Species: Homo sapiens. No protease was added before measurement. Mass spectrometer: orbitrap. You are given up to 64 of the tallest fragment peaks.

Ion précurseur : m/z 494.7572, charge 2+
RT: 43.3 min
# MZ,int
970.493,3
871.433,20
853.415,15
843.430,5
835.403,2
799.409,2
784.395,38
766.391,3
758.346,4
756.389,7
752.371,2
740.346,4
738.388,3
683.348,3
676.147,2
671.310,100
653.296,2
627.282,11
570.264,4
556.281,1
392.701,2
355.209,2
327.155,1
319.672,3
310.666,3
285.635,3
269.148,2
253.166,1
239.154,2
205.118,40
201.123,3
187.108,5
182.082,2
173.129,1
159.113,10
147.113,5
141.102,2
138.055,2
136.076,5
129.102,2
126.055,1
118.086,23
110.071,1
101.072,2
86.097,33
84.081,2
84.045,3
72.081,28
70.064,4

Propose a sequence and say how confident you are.
TPRGGSDLSV, very high, 99%

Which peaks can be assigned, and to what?
mz,ion
671.310,b7
205.118,y2
784.395,b8
86.097,imm L/I
72.081,imm V
118.086,y1
871.433,b9
853.415,b9-H2O
843.430,a9
187.108,y2-H2O
570.264,internal-PRGGSD
70.064,imm P
766.391,b8-H2O
201.123,internal-LS
653.296,b7-H2O
392.701,b8 2+
355.209,b3
327.155,b7-H2O 2+
556.281,b6
173.129,internal-LS-CO

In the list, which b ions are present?
b3, b6, b7, b8 and b9.

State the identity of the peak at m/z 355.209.
That's b3 at m/z 355.209, in other words the first 3 residues (TPR), charge 1+.

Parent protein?
Repulsive guidance molecule B (RGMB, Q6NW40), residues 415 to 424.

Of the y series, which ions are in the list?
y1 and y2.